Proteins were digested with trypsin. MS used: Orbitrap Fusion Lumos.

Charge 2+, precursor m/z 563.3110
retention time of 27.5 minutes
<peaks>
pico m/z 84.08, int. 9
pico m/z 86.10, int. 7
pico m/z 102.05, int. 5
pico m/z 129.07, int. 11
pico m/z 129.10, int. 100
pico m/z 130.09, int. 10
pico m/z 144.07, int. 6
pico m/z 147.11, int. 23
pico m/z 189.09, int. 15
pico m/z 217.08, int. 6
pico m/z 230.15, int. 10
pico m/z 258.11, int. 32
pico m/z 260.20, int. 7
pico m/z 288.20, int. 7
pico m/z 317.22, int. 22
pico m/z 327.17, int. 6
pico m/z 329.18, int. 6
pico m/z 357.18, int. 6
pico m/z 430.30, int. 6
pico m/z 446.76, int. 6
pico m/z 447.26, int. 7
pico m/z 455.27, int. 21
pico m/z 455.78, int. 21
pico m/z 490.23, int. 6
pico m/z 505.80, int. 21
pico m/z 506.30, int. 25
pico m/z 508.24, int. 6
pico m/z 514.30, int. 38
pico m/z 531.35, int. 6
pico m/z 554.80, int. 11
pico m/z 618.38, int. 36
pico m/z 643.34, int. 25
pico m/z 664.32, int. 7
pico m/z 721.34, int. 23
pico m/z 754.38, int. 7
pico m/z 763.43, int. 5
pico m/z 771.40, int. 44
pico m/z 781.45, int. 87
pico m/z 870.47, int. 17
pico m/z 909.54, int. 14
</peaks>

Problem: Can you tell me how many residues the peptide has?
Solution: 10 residues in total.

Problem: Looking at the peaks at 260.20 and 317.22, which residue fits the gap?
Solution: Subtraction gives 57.02, which matches the residue mass of glycine (G) (57.02).

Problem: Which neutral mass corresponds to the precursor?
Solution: The value is 1124.607 Da, the product of (m/z − 1.00728) and 2.

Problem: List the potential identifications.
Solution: {"DTKYSTIGLK": 0.99}

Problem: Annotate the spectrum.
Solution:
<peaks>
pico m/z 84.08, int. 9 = imm. K-NH3
pico m/z 86.10, int. 7 = imm. L/I
pico m/z 102.05, int. 5 = ?
pico m/z 129.07, int. 11 = ?
pico m/z 129.10, int. 100 = y1-H2O
pico m/z 130.09, int. 10 = y1-NH3
pico m/z 144.07, int. 6 = ?
pico m/z 147.11, int. 23 = y1
pico m/z 189.09, int. 15 = a2
pico m/z 217.08, int. 6 = b2
pico m/z 230.15, int. 10 = TK internal
pico m/z 258.11, int. 32 = ?
pico m/z 260.20, int. 7 = y2
pico m/z 288.20, int. 7 = ?
pico m/z 317.22, int. 22 = y3
pico m/z 327.17, int. 6 = b3-H2O
pico m/z 329.18, int. 6 = ?
pico m/z 357.18, int. 6 = ?
pico m/z 430.30, int. 6 = y4
pico m/z 446.76, int. 6 = y8-NH3 2+
pico m/z 447.26, int. 7 = ?
pico m/z 455.27, int. 21 = y8 2+
pico m/z 455.78, int. 21 = y8 2+ iso1
pico m/z 490.23, int. 6 = b4-H2O
pico m/z 505.80, int. 21 = y9 2+
pico m/z 506.30, int. 25 = y9 2+ iso1
pico m/z 508.24, int. 6 = b4
pico m/z 514.30, int. 38 = ?
pico m/z 531.35, int. 6 = y5
pico m/z 554.80, int. 11 = ?
pico m/z 618.38, int. 36 = y6
pico m/z 643.34, int. 25 = ?
pico m/z 664.32, int. 7 = ?
pico m/z 721.34, int. 23 = ?
pico m/z 754.38, int. 7 = ?
pico m/z 763.43, int. 5 = y7-H2O
pico m/z 771.40, int. 44 = ?
pico m/z 781.45, int. 87 = y7
pico m/z 870.47, int. 17 = ?
pico m/z 909.54, int. 14 = y8
</peaks>

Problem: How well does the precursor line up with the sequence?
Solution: A theoretical m/z of 563.3111 puts the error at -0.3 ppm.

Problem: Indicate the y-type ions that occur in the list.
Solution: y1, y2, y3, y4, y5, y6, y7, y8 and y9.

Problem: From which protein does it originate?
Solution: Outer membrane protein beta-barrel domain-containing protein (CLI71_09920, A0A246ETQ6), residues 145 to 154 (other genes whose proteins hold it: 4).